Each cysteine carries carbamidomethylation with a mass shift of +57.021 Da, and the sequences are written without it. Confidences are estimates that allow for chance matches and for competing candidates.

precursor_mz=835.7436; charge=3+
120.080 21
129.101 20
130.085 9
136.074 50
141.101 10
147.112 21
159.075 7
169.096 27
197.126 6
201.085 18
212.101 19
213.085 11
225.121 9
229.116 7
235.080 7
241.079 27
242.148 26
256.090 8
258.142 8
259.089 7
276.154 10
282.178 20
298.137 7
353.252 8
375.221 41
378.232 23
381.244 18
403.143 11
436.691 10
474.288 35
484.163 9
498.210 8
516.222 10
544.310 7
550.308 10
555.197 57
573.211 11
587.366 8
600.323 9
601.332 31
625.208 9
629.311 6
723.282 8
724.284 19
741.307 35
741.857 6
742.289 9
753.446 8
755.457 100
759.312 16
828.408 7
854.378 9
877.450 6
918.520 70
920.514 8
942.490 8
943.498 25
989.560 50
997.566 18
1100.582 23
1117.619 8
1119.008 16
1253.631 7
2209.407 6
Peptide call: EEENASVIDSAELQAYPALVVEK at M+1 90%
PTMs: none
Elemental formula: C109H174N26O41
Calculated monoisotopic mass: 2503.2330 Da
Matched intensity: 71%
Protein's organism: Homo sapiens
Order not fixed by the main ion series: E3-A5, S6-V7, I8-L13, P17-A18
Annotation: 129.101 = y1-H2O, 130.085 = y1-NH3, 136.074 = Imm-Y, 141.101 = int(PA-CO), 147.112 = y1, 159.075 = int(AS), 169.096 = int(PA), 201.085 = int(AE), 229.116 = int(ID), 241.079 = b2-H2O, 242.148 = int(LQ), 258.142 = y2-H2O, 259.089 = b2, 276.154 = y2, 282.178 = int(PAL), 375.221 = y3, 378.232 = y7²⁺, 381.244 = int(PALV), 403.143 = int(DSAE), 474.288 = y4, 484.163 = b4-H2O, 550.308 = y10-H2O²⁺, 555.197 = b5-H2O, 573.211 = b5, 587.366 = y5, 741.307 = b7-H2O, 742.289 = b7-NH3, 755.457 = y7, 759.312 = b7, 854.378 = b8-H2O, 918.520 = y8, 989.560 = y9, 1100.582 = y10-NH3, 1117.619 = y10

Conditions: The sample comes from Homo sapiens. Peptides were generated by digestion with trypsin. Which fragmentation method? HCD.